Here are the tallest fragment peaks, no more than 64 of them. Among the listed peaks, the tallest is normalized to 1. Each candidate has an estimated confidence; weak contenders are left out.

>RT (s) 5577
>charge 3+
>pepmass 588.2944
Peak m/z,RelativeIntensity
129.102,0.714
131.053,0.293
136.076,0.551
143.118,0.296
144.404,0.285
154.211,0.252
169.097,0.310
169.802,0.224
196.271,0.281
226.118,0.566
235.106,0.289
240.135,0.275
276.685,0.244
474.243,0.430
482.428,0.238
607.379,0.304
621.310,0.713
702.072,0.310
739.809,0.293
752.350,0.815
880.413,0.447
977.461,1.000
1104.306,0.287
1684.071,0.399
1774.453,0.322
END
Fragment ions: y5 at 474.243 | y6 at 621.310 | y7 at 752.350 | y8 at 880.413 | y9 at 977.461 | int. AAP at 240.135 | Y immonium at 136.076
Peptide call: YGIAAAPAAPQMFGNAGR
Reliability: probable
Next best: none close
Mods: none
Molecular formula: C78H119N23O22S
Monoisotopic mass: 1761.8621 Da
Precursor mass error: -0.4 ppm
Explained intensity: 42%
Cleavages seen: 5 of 17
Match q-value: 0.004
Taxon: Sparus aurata
Measured neutral mass: 1761.861 Da

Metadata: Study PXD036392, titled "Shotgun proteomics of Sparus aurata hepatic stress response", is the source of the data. The sample was obtained from Sparus aurata. Experimental condition: material: liver; trial: overcrowding; time: 54 days. The peptides come from proteins digested with trypsin. The mass spectrometer used for acquisition was Q Exactive.